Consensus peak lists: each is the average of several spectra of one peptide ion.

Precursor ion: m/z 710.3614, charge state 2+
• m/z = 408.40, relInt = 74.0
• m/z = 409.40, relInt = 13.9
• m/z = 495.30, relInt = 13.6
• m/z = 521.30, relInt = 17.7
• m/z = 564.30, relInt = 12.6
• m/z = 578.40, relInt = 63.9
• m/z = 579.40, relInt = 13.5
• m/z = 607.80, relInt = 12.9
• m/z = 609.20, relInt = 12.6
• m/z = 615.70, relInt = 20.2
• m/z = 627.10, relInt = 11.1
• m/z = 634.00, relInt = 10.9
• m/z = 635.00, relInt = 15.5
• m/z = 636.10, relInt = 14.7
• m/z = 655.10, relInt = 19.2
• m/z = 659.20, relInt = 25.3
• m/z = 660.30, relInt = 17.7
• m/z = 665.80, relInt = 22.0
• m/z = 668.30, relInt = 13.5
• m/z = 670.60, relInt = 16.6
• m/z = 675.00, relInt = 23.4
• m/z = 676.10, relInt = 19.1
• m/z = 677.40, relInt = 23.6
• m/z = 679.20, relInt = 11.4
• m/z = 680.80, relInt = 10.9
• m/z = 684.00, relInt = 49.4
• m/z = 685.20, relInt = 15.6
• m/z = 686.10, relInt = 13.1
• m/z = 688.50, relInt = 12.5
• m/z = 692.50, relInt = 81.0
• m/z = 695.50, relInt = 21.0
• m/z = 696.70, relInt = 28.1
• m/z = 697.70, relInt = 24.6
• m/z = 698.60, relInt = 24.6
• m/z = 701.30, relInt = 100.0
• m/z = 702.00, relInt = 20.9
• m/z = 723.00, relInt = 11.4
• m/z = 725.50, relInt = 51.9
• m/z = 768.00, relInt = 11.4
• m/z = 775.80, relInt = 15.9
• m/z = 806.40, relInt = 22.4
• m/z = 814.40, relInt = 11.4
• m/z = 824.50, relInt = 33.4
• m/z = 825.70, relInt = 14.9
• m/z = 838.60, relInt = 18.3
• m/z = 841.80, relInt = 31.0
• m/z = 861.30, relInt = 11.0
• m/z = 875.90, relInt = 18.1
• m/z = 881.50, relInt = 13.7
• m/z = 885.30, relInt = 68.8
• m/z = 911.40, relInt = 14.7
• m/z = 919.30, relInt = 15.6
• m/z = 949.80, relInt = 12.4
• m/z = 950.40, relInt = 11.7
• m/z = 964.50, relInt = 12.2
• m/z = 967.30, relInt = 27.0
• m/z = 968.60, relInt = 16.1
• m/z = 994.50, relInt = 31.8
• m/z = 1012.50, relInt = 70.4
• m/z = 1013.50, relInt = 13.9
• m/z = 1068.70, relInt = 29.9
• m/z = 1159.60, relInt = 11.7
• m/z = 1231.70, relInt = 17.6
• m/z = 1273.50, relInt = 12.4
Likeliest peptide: TSYTELFGIFNK
Assignment confidence: very strong
PTMs: none | Molecular formula: C67H98N14O20 | Calculated mass: 1418.7082 Da | Matched intensity: 42% | Bonds covered: 9 of 11 | Protein's organism: Schizosaccharomyces pombe
Fragment ions: 408.40: y3; 409.40: y3 13C; 521.30: y4; 564.30: b5-H2O; 578.40: y5; 579.40: y5 13C; 677.40: b6-H2O; 695.50: b6; 701.30: precursor-H2O++; 725.50: y6; 824.50: b7-H2O; 838.60: y7; 881.50: b8-H2O; 994.50: b9-H2O; 1012.50: b9; 1013.50: b9 13C; 1068.70: y9; 1159.60: b10; 1231.70: y10; 1273.50: b11

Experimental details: The sample originates from Schizosaccharomyces pombe. These are CID spectra. Fragment masses are of low resolution, good to about 0.5 m/z.